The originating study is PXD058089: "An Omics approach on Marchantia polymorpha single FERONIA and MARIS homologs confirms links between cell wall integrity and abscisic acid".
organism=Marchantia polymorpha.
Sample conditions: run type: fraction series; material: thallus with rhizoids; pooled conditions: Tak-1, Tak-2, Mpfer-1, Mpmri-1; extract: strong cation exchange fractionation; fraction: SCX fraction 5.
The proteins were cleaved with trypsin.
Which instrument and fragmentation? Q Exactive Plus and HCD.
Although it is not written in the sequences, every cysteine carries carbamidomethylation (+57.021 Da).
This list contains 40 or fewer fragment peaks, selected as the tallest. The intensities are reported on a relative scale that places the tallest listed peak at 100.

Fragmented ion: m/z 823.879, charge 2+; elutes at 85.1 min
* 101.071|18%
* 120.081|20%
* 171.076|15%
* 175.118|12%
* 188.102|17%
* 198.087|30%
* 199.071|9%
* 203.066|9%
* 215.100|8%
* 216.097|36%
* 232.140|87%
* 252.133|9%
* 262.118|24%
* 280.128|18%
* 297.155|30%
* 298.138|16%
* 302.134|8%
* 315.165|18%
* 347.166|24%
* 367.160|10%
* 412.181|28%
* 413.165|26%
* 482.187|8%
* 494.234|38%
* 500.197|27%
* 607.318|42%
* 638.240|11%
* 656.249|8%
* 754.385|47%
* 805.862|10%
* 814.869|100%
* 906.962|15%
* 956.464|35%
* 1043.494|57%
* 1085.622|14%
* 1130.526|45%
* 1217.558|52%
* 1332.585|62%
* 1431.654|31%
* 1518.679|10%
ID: QSVDSSSMAFLFDGR 99%
Calculated mass: 1645.7406 Da; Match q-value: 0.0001; Protein: Small ubiquitin-related modifier (AXG93_4324s1380, A0A176W1D5); Position in protein: 62-76; Observed mass: 1645.743 Da; Order not shown by the fragments: M8-A9
Annotated peaks:
* 101.071|18% = a1
* 120.081|20% = F immonium
* 171.076|15% = none
* 175.118|12% = y1
* 188.102|17% = a2
* 198.087|30% = b2-H2O
* 199.071|9% = b2-NH3
* 203.066|9% = int DS
* 215.100|8% = int VD
* 216.097|36% = b2
* 232.140|87% = y2
* 252.133|9% = none
* 262.118|24% = none
* 280.128|18% = none
* 297.155|30% = b3-H2O
* 298.138|16% = b3-NH3
* 302.134|8% = int SVD
* 315.165|18% = b3
* 347.166|24% = y3
* 367.160|10% = none
* 412.181|28% = b4-H2O
* 413.165|26% = b4-NH3
* 482.187|8% = none
* 494.234|38% = y4
* 500.197|27% = b5-NH3
* 607.318|42% = y5
* 638.240|11% = none
* 656.249|8% = none
* 754.385|47% = y6
* 805.862|10% = none
* 814.869|100% = parent-H2O++
* 906.962|15% = none
* 956.464|35% = y8
* 1043.494|57% = y9
* 1085.622|14% = none
* 1130.526|45% = y10
* 1217.558|52% = y11
* 1332.585|62% = y12
* 1431.654|31% = y13
* 1518.679|10% = y14